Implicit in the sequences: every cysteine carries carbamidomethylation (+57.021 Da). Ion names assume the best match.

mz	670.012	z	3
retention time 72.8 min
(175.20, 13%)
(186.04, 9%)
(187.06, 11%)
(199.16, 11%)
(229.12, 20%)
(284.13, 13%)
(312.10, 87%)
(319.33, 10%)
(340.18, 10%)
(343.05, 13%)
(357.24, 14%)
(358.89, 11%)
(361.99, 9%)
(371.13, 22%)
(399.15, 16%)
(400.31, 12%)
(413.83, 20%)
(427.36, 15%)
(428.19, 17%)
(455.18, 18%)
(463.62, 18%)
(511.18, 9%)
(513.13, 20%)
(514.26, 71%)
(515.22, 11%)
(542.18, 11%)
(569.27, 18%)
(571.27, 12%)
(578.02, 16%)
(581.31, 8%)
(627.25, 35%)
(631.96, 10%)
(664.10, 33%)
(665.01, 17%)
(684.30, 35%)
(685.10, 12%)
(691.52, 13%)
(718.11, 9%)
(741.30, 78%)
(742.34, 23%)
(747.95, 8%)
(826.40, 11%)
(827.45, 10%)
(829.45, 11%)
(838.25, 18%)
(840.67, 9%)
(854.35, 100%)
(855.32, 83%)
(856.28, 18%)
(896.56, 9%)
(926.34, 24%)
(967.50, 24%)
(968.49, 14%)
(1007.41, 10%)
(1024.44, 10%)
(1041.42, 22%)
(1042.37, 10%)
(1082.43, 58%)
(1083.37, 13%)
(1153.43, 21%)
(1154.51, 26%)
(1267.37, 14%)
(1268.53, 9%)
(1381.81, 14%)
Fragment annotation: y2 at 312.10, y4 at 514.26, y5 at 627.25, y7 at 855.32, y8 at 926.34, y8++ at 463.62, y9 at 1041.42, y10 at 1154.51, y10++ at 578.02, b2 at 187.06, b5 at 571.27, b6 at 684.30, b9 at 967.50, b10 at 1082.43, b10++ at 542.18, b11 at 1153.43, b13++ at 691.52, b14++ at 747.95, a8 at 826.40, b7++ or y6++ at 371.13, y7++ or b8++ at 428.19, y6 or b7 at 741.30, b8 or y15++ at 854.35, precursor-H2O+++ at 664.10, y4 13C at 515.22, b6 13C at 685.10, y7 13C at 856.28, b9 13C at 968.49, y9 13C at 1042.37, b10 13C at 1083.37
Peptide candidates:
* DADRIIGLLDANNISDHR - 0.99
Modified residues: none
Molecular formula: C83H138N28O30
Calculated mass: 2007.0134 Da
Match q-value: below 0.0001
Source protein: Septum site-determining protein MinD (minD, D6GSJ5)
Neutral mass: 2007.014 Da
Stretches of unproven order: D1-A2, D3-I5, G7-L8, S15-D16, H17-R18

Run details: Taxonomy: Filifactor alocis. Sample conditions: material: cells; medium: fastidious anaerobe agar; time: 3 days; extract: tryptic digest (PreOmics iST). Cleaved with trypsin. Spectra were recorded on Orbitrap Fusion using HCD fragmentation. Fragments were measured at unit resolution, so match them within 0.5 m/z.